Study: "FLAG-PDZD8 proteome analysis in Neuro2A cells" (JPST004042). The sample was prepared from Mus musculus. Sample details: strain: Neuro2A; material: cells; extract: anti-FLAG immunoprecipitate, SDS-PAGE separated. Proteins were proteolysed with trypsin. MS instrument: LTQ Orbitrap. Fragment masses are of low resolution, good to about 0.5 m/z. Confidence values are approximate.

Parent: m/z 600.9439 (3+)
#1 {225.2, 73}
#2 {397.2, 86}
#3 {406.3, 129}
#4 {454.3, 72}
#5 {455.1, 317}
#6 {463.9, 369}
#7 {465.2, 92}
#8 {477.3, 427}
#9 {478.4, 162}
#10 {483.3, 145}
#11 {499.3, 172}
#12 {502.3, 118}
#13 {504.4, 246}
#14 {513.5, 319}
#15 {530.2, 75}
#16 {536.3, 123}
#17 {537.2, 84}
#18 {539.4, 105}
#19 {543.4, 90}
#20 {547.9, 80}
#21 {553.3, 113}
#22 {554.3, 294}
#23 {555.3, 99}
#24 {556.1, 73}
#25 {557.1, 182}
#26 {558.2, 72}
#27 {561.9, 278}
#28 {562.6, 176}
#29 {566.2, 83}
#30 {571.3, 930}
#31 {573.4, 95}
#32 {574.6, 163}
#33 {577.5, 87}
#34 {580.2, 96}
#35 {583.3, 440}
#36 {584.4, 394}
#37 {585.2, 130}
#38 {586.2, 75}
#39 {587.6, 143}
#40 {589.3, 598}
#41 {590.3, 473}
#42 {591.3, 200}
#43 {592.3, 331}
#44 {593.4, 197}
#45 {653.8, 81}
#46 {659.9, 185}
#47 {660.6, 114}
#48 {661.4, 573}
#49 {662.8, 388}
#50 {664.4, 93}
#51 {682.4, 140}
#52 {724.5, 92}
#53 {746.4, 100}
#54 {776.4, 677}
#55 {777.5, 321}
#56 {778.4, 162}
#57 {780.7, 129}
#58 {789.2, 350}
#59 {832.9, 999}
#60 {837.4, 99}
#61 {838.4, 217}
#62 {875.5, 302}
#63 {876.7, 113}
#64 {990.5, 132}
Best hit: HSEEAKEDVDALC[+71.0371]QR
Reliability: 0.65
Close rivals: none
Measured neutral mass: 1799.810 Da
Annotation:
  225.2 b2+
  406.3 b7++
  463.9 b8++
  477.3 y3+
  478.4 y3+ isotope
  483.3 b4+
  504.4 b9-H2O++
  513.5 b9++
  554.3 b5+
  555.3 b5+ isotope
  561.9 b10-H2O++
  573.4 y4-NH3+
  590.3 y4+
  591.3 y4+ isotope
  653.8 b12-H2O++
  659.9 y11++
  661.4 y5+
  662.8 b12++
  664.4 b6-H2O+
  682.4 b6+
  724.5 y12++
  776.4 y6+
  777.5 y6+ isotope
  789.2 y13++
  875.5 y7+
  876.7 y7+ isotope
  990.5 y8+